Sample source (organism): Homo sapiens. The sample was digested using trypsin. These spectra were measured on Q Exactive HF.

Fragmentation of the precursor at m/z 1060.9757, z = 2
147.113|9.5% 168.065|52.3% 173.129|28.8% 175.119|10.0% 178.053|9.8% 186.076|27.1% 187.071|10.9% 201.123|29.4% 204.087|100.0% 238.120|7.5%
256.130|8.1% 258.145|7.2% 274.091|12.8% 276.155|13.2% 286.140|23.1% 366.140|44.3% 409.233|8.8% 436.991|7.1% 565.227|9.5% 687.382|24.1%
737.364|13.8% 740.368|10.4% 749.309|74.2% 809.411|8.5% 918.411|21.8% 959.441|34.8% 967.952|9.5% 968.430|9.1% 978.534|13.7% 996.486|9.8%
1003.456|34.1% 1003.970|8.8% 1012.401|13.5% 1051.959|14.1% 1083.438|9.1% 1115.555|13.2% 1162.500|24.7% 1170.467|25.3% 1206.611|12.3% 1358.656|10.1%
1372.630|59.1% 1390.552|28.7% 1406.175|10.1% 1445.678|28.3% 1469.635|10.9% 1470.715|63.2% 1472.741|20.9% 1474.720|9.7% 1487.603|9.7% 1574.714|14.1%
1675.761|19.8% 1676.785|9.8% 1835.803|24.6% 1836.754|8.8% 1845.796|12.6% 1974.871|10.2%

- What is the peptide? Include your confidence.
    DAVC[Carbamidomethyl]TESGWRPLPSC[Carbamidomethyl]EEK (prob. 99%)

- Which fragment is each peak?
  147.113,y1
187.071,b2
258.145,a3
276.155,y2
286.140,b3
565.227,y4
749.309,y6
918.411,y15^2
959.441,y8
967.952,y16^2
1003.456,y17^2
1051.959,p-H2O^2
1115.555,y9
1162.500,b10
1358.656,y11
1372.630,b12
1445.678,y12
1574.714,y13
1675.761,y14
1835.803,y15
1845.796,b16
1974.871,b17

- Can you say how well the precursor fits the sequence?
  Calculated m/z: 1060.9724; error: +3.1 ppm.

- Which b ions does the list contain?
  b2, b3, b10, b12, b16 and b17.

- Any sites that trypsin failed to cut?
  Zero.